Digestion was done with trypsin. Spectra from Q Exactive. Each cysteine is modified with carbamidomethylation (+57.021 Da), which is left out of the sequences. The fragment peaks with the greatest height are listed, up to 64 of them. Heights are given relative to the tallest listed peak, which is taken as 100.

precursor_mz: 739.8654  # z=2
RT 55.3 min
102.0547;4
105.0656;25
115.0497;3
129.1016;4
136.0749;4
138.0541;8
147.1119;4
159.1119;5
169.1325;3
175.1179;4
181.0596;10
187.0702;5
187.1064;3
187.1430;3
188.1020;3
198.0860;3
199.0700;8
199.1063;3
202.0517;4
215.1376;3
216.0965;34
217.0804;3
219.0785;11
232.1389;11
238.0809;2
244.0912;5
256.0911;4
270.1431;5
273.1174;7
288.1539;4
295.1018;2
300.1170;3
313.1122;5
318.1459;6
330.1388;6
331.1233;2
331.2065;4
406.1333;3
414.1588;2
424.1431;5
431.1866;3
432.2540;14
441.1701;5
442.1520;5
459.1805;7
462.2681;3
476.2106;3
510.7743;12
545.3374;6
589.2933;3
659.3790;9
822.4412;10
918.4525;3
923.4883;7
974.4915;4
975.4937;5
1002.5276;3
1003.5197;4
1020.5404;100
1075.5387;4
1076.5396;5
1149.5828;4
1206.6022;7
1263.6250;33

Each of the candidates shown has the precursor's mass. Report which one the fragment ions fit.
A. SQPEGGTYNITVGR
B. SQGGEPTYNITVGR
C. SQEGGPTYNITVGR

The answer is B, SQGGEPTYNITVGR.

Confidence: almost certain, 99%
Ions assigned:
imm E 102.0547
internal-GG 115.0497
imm Y 136.0749
y1 175.1179
internal-GE 187.0702
internal-IT-CO 187.1430
a2 188.1020
b2-H2O 198.0860
b2-NH3 199.0700
internal-PT 199.1063
internal-IT 215.1376
b2 216.0965
y2 232.1389
internal-GGE 244.0912
b3-NH3 256.0911
b3 273.1174
b4-NH3 313.1122
b4 330.1388
y3 331.2065
a5 431.1866
y4 432.2540
b5-H2O 441.1701
b5-NH3 442.1520
b5 459.1805
internal-PTYN 476.2106
y9++ 510.7743
y5 545.3374
internal-PTYNI 589.2933
y6 659.3790
y7 822.4412
y8 923.4883
y9-H2O 1002.5276
y9-NH3 1003.5197
y9 1020.5404
y10 1149.5828
y11 1206.6022
y12 1263.6250